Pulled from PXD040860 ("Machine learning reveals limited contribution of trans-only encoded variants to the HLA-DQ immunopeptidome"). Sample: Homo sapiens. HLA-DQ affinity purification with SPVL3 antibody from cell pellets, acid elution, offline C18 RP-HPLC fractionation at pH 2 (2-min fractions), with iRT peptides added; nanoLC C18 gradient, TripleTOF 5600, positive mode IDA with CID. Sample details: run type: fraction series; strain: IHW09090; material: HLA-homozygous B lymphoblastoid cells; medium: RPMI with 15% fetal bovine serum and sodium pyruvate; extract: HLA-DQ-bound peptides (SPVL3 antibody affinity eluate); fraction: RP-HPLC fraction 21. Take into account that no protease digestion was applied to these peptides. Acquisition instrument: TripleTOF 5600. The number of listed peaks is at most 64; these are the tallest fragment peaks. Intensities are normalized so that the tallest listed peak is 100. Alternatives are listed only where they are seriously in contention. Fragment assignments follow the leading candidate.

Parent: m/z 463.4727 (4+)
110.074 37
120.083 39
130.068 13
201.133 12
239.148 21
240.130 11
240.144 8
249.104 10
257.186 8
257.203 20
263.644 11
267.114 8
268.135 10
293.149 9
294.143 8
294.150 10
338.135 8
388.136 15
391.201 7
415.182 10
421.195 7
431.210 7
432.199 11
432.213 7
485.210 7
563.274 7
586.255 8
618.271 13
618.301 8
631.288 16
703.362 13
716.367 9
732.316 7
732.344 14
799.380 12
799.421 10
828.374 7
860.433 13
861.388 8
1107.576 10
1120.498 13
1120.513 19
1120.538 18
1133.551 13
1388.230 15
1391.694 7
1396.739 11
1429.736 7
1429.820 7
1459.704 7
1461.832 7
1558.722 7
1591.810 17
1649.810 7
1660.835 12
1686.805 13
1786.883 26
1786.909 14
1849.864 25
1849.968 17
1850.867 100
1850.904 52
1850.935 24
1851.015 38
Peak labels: 110.074: immonium H, 120.083: immonium F, 294.143: y2, 415.182: b3-NH3, 431.210: y3, 432.199: b3, 618.271: b4, 631.288: y5, 732.344: y6, 860.433: y7, 1120.513: y9, 1558.722: y12-NH3, 1686.805: b13-H2O, 1850.867: prec
ID: M[+15.9949]QRWIMEKTAEHFQ (0.95)
Modified residues: oxidation on M1
Elemental formula: C81H123N23O23S2
Mass error: +0.7 ppm
Backbone bonds with an ion: 8 of 13
Order not shown by the fragments: M1-R3, M6-E7, A10-E11, F13-Q14